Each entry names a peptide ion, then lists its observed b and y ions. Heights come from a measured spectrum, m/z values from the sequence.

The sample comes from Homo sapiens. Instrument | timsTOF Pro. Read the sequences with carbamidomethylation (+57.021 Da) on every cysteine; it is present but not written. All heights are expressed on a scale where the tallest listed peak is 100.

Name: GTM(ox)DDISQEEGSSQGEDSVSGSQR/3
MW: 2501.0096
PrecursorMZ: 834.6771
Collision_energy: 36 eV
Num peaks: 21
421.139 28 b4+
447.231 57 y4+
482.720 75 y9++
534.263 67 y5+
536.166 60 b5+
575.260 69 y11++
618.776 83 y12++
633.331 69 y6+
649.250 57 b6+
720.363 93 y7+
736.282 42 b7+
755.324 54 y15++
819.846 73 y16++
835.390 96 y8+
864.340 39 b8+
927.391 61 y18++
983.933 100 y19++
993.383 31 b9+
1021.454 51 y10+
1179.447 31 b11+
1509.641 12 y15+

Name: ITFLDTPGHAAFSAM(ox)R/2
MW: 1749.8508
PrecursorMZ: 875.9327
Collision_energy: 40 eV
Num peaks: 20
322.154 28 y2+
362.207 52 b3+
393.191 11 y3+
475.292 49 b4+
480.223 98 y4+
590.318 88 b5+
627.292 100 y5+
691.366 41 b6+
698.329 31 y6+
769.366 34 y7+
845.440 44 b8+
906.425 22 y8+
963.447 41 y9+
982.499 29 b9+
1053.536 8 b10+
1060.499 48 y10+
1161.547 12 y11+
1271.642 39 b12+
1276.574 29 y12+
1358.674 10 b13+

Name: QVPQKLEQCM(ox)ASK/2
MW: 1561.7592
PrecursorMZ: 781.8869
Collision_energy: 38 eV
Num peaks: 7
452.217 81 y4+
694.425 94 b6+
740.307 100 y6+
869.349 98 y7+
982.433 20 y8+
1110.528 100 y9+
1258.592 20 b10+

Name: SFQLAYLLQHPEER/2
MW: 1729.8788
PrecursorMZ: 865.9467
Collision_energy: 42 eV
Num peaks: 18
235.108 27 b2+
304.162 25 y2+
363.166 100 b3+
476.250 24 b4+
530.257 62 y4+
547.287 69 b5+
667.316 37 y5+
710.351 48 b6+
795.374 32 y6+
823.435 22 b7+
908.458 48 y7+
936.519 20 b8+
1021.543 16 y8+
1064.578 27 b9+
1184.606 35 y9+
1201.636 5 b10+
1255.643 33 y10+
1368.727 5 y11+